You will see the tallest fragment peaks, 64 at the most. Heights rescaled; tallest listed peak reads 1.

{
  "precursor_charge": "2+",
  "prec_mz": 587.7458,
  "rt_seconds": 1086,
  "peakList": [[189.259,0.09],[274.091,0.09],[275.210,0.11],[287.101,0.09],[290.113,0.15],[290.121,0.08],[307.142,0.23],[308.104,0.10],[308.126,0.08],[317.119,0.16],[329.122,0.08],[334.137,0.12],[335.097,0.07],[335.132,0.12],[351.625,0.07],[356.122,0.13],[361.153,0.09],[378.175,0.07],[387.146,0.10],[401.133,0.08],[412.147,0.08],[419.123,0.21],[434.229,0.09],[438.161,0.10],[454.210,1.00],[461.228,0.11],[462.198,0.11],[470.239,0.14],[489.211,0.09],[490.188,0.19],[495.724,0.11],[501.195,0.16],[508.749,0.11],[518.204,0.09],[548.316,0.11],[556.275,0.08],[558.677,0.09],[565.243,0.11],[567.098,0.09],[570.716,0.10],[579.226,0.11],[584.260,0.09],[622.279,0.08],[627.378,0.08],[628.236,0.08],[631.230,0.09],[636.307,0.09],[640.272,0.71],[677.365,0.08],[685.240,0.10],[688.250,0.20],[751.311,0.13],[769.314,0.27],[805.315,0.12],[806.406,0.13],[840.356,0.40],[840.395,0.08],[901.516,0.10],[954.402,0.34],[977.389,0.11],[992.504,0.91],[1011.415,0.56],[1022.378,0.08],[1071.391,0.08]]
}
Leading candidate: YGNAEGEFC[Carbamidomethyl]K (secure)
Mods: carbamidomethylation on C9
Calculated mass: 1173.4761 Da
Precursor error: +0.8 ppm
Bonds covered: 7 of 9
Explained peaks:
  290.113 y2-NH3
  307.142 y2
  308.104 int. FC[Carbamidomethyl]
  317.119 b3-H2O
  334.137 int. GEF
  335.132 b3
  454.210 y3
  565.243 y4-H2O
  579.226 prec-NH3++
  640.272 y5
  751.311 y6-H2O
  769.314 y6
  840.356 y7
  954.402 y8
  1011.415 y9

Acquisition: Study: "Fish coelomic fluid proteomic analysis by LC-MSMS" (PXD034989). The protein sample was treated with trypsin for digestion. Data were collected on timsTOF Pro.